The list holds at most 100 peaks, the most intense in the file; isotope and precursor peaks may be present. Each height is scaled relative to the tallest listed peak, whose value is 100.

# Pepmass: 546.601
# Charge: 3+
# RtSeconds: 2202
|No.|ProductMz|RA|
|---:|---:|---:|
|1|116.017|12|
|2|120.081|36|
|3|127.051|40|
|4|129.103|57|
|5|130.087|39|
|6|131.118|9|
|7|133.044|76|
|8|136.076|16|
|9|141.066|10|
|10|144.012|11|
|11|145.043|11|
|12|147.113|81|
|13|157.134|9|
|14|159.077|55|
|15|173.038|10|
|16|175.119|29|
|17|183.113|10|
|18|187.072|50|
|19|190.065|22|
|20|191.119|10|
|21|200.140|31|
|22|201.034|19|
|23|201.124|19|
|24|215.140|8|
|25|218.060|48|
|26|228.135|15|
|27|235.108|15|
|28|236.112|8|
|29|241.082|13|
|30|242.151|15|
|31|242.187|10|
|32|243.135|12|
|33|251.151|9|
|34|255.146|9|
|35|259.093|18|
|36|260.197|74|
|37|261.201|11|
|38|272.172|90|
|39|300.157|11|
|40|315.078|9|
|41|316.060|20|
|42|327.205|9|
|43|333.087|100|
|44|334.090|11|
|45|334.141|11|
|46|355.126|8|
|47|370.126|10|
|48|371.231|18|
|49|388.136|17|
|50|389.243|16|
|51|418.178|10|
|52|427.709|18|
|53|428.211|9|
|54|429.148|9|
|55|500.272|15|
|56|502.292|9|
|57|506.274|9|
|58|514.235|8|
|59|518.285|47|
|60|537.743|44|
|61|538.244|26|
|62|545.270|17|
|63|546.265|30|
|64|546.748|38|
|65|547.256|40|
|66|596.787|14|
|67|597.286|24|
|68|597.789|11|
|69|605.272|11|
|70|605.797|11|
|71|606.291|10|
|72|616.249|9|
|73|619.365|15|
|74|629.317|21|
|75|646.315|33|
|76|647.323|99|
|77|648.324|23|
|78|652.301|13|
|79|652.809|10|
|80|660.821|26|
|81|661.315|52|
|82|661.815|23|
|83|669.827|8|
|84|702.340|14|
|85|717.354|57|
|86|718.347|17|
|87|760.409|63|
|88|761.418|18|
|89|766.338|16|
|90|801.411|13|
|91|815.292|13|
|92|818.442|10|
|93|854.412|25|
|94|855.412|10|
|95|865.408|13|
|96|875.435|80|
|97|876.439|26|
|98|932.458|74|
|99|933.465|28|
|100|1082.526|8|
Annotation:
y1 175.119
y2 272.172
y6 646.315
y7 717.354
y8 854.412
y8^2+ 427.709
y10 1082.526
y11^2+ 605.797
y12^2+ 669.827
b2 187.072
b3 300.157
y2-NH3 255.146
y11-H2O^2+ 596.787
y11-NH3^2+ 597.286
y12-H2O^2+ 660.821
y12-NH3^2+ 661.315
a2 159.077
y8^2+ isotope 428.211
y11-NH3^2+ isotope 597.789
y12-NH3^2+ isotope 661.815
y8 isotope 855.412
Proposed sequence: DALQQDLHATGSEPR
Assignment confidence: 99%
Modifications: none
Elemental formula: C67H108N22O26
Calculated monoisotopic mass: 1636.7805 Da
Matched intensity: 23%
Bonds covered: 9 of 14
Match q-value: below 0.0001
From protein: Ras-related protein Rab-44 (RAB44, Q7Z6P3)
Residues: 587-601
Protein's organism: Homo sapiens
Order not shown by the fragments: D1-A2, D6-L7, T10-E13
Apparently also in the isolation window: C[+57.0215]GDLEEELK, 2+, precursor 546.75. Ions: y1 147.113, b2 218.060, y2 260.197, b3 333.087, y3 389.243, y4 518.285, y5 647.323, y6 760.409, y7 875.435, y8 932.458

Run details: Sampled organism(s): Homo sapiens. The study maps proteins released by human myeloid cells undergoing TNF-induced apoptosis or necroptosis using label-free proteomics in time-course experiments. These runs are total proteomes of cells treated with vehicle, a caspase inhibitor, or TNF plus a SMAC mimetic for 1 to 7 hours. Sample conditions: treatment: vehicle (DMSO); time: 7 h; method: label-free. Proteins were cut into peptides with trypsin. Note that fragmentation was by HCD.